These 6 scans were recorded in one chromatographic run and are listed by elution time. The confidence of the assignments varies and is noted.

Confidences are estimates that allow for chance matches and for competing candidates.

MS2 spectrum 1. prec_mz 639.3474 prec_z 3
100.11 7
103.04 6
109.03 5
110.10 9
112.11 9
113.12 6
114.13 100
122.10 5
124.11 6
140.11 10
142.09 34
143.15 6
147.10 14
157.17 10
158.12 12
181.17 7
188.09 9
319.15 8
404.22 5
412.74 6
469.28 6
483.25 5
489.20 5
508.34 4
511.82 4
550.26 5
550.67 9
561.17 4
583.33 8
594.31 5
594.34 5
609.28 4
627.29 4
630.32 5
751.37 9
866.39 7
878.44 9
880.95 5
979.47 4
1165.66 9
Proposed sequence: (+304.21)-HRPELIDY(+79.97)GK(+304.21), fairly high
Bond coverage: 5 of 9; Taxon: Homo sapiens; Order not shown by the fragments: H1-E4, G9-K10
Peak labels:
mz,ion
404.22,b4-NH3++
412.74,b4++
469.28,b5++
508.34,y2+
583.33,b7++
751.37,y3+
866.39,y4+
979.47,y5+
1165.66,b7+

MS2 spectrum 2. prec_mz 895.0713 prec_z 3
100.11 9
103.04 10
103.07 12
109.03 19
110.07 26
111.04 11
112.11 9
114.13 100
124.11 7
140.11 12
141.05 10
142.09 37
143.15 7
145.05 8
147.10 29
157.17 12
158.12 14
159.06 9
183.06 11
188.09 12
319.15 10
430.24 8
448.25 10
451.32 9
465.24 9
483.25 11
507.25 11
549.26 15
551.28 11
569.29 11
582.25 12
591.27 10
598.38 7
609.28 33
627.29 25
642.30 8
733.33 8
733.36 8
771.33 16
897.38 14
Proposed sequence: (+304.21)-C(+57.02)AC(+57.02)SNHEPYFGY(+79.97)SGAFK(+304.21), low or (+304.21)-C(+57.02)AC(+57.02)SNHEPY(+79.97)FGYSGAFK(+304.21), very low
Taxon: Bos taurus
Peak labels under the best match:
mz,ion
110.07,imm. H
451.32,y1+
465.24,b1+
582.25,b7++
598.38,y2+
897.38,b5+

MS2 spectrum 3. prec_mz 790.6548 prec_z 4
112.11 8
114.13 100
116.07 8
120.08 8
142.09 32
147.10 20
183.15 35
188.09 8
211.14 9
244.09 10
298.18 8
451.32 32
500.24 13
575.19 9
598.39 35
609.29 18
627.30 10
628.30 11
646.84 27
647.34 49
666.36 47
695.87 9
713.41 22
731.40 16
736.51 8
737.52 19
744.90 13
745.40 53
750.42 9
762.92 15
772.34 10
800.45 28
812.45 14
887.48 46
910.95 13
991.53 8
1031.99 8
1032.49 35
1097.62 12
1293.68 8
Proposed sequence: (+304.21)-ERVLPPEVADGGVVDSGVY(+79.97)AVPPPAER, low
Peak labels:
mz,ion
609.29,y11-H2O++
666.36,y6+
762.92,b12++
812.45,b13++
991.53,b17++

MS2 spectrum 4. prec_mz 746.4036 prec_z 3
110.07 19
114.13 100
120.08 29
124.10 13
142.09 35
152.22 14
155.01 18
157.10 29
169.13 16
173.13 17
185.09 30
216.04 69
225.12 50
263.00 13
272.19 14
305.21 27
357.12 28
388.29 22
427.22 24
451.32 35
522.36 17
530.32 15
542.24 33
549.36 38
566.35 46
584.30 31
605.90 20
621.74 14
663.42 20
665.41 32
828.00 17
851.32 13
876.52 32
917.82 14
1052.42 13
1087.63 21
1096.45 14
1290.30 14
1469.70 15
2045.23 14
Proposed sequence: (+42.01)-SLY(+79.97)PSLEDLK(+304.21)VDK(+304.21), medium or (+42.01)-S(+79.97)LYPSLEDLK(+304.21)VDK(+304.21), very low
Taxon: Homo sapiens
Peak labels under the best match:
mz,ion
216.04,imm. Y(ph)
225.12,b2-H2O+
305.21,whole tag
427.22,int(PSLE)
451.32,y1+
542.24,int(PSLED)
549.36,y4++
566.35,y2+
605.90,y5++
663.42,y6++
665.41,y3+
828.00,y9++
876.52,y10++

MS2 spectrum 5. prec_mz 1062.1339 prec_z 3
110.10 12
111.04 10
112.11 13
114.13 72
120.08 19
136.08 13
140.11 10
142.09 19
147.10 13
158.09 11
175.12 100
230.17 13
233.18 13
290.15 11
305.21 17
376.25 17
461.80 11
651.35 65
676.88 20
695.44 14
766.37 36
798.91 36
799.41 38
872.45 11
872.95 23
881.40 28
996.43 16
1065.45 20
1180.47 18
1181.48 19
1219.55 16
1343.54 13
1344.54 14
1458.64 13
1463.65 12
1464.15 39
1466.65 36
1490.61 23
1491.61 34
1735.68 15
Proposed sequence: (+304.21)-AK(+304.21)NWEDEDFYDS(+79.97)DDDTFLDR, high
Bond coverage: 11 of 19; Taxon: Homo sapiens; Order not shown by the fragments: K2-N3, W4-D6, E7-D8, Y10-S12, T16-L18
Peak labels:
mz,ion
120.08,imm. F
136.08,imm. Y
158.09,y1-NH3+
175.12,y1+
290.15,y2+
305.21,whole tag
376.25,b1+
461.80,b3++
651.35,y5+
676.88,b6++
766.37,y6+
798.91,b8++
799.41,b8++ M+1
872.45,b9++
872.95,b9++ M+1
881.40,y7+
996.43,y8+
1065.45,y9-H3PO4+
1180.47,y10-H3PO4+
1181.48,y10-H3PO4+ M+1
1343.54,y11-H3PO4+
1344.54,y11-H3PO4+ M+1
1490.61,y12-H3PO4+
1491.61,y12-H3PO4+ M+1

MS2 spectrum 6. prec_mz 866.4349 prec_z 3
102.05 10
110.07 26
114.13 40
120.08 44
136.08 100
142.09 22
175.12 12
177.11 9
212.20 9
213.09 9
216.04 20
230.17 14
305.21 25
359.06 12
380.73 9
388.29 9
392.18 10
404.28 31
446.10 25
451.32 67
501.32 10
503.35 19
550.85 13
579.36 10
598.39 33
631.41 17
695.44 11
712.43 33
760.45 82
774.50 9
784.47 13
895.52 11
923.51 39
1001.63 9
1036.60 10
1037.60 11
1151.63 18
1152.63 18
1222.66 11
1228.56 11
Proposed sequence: (+304.21)-VVQEYIDAFSDY(+79.97)ANFK(+304.21), fairly high
Bond coverage: 12 of 15; Taxon: Homo sapiens; Order not shown by the fragments: S10-A13
Peak labels:
mz,ion
102.05,imm. E
120.08,imm. F
136.08,imm. Y
216.04,imm. Y(ph)
305.21,whole tag
359.06,int(DY(+79.97))
392.18,int(YID)
404.28,b1+
446.10,int(SDY(+79.97))
451.32,y1+
503.35,b2+
598.39,y2+
631.41,b3+
712.43,y3+
760.45,b4+
895.52,a5+
923.51,b5+
1036.60,b6+
1037.60,b6+ M+1
1151.63,b7+
1152.63,b7+ M+1
1222.66,b8+
1228.56,y7+

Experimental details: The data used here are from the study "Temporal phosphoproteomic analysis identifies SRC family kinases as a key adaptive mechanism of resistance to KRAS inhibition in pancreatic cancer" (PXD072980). The material is from Homo sapiens. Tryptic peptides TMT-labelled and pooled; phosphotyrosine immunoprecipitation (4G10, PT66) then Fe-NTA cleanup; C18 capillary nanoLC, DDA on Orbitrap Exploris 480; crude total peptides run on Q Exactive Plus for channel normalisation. Experimental condition: strain: SW1990; material: pancreatic cancer cells. Proteolysis was carried out with trypsin. The fragmentation method was HCD, and the measurements were made on Orbitrap Exploris 480.